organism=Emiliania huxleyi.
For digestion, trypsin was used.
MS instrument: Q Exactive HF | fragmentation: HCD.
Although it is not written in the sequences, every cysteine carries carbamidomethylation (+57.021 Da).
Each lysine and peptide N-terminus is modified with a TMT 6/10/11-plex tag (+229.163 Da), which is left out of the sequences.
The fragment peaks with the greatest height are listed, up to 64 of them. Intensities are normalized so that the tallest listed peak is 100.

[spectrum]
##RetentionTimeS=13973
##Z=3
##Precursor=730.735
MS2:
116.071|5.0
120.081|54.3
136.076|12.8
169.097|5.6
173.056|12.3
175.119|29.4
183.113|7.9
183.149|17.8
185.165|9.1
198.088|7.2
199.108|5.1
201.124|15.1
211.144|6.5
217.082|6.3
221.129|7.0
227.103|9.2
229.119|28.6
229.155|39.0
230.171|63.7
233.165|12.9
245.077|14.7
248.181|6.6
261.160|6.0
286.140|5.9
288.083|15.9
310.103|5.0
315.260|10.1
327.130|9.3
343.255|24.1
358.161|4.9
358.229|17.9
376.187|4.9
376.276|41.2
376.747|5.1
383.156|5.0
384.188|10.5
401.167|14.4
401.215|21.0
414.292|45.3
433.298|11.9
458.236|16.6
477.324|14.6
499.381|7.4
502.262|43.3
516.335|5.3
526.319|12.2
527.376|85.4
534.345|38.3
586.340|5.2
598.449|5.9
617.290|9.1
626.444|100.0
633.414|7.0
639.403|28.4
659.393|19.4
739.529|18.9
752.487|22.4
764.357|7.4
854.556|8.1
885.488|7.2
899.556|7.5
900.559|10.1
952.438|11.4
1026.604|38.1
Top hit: LALVLDGDIVSTFDTPER
Probability correct: 99%
Runners-up: none in contention
Mods: only the fixed ones | Formula: C95[13C]4H161N22[15N]O32 | Theoretical neutral mass: 2189.1783 Da | Matched intensity: 61% | Bonds covered: 13 of 17 | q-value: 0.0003 | Precursor neutral mass: 2189.183 Da | Residues whose order the peaks leave open: G7-D8, I9-V10, S11-T12, P16-E17
Matched peaks: 120.081 immonium F | 173.056 internal DG | 175.119 y1 | 199.108 internal TP | 201.124 internal LD-CO | 217.082 internal DT | 227.103 internal PE | 229.119 internal LD | 230.171 tag ion | 286.140 internal LDG | 288.083 internal DGD | 315.260 a1 | 343.255 b1 | 384.188 y3-NH3 | 401.167 internal LDGD | 401.215 y3 | 414.292 b2 | 499.381 a3 | 502.262 y4 | 527.376 b3 | 598.449 a4 | 617.290 y5 | 626.444 b4 | 739.529 b5 | 764.357 y6 | 854.556 b6 | 952.438 y8 | 1026.604 b8